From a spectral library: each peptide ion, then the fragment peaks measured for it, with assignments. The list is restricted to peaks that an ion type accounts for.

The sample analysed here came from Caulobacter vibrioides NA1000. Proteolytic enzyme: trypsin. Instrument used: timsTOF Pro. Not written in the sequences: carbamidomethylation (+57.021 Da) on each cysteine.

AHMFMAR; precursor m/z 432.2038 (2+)
mass_to_charge = 251.122; rel = 4; id = int MF-CO,
mass_to_charge = 279.117; rel = 11; id = int MF,
mass_to_charge = 360.168; rel = 4; id = y3-NH3,
mass_to_charge = 410.154; rel = 3; id = int MFM,
mass_to_charge = 481.192; rel = 3; id = int MFMA,
mass_to_charge = 507.239; rel = 5; id = y4-NH3,
mass_to_charge = 524.264; rel = 55; id = y4,
mass_to_charge = 638.282; rel = 3; id = y5-NH3,
mass_to_charge = 655.305; rel = 100; id = y5,
mass_to_charge = 775.339; rel = 2; id = y6-NH3,
mass_to_charge = 792.360; rel = 28; id = y6
Estimated probability: 0.90

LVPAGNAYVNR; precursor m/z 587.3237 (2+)
mass_to_charge = 289.160; rel = 1; id = y2,
mass_to_charge = 340.160; rel = 2; id = int PAGN,
mass_to_charge = 388.231; rel = 4; id = y3,
mass_to_charge = 411.198; rel = 2; id = int PAGNA,
mass_to_charge = 551.294; rel = 11; id = y4,
mass_to_charge = 574.265; rel = 2; id = int PAGNAY,
mass_to_charge = 622.331; rel = 9; id = y5,
mass_to_charge = 736.374; rel = 5; id = y6,
mass_to_charge = 776.370; rel = 2; id = y7-NH3,
mass_to_charge = 793.395; rel = 31; id = y7,
mass_to_charge = 847.407; rel = 1; id = y8-NH3,
mass_to_charge = 864.432; rel = 23; id = y8,
mass_to_charge = 944.458; rel = 6; id = y9-NH3,
mass_to_charge = 961.486; rel = 100; id = y9,
mass_to_charge = 1060.555; rel = 2; id = y10
Estimated probability: 0.99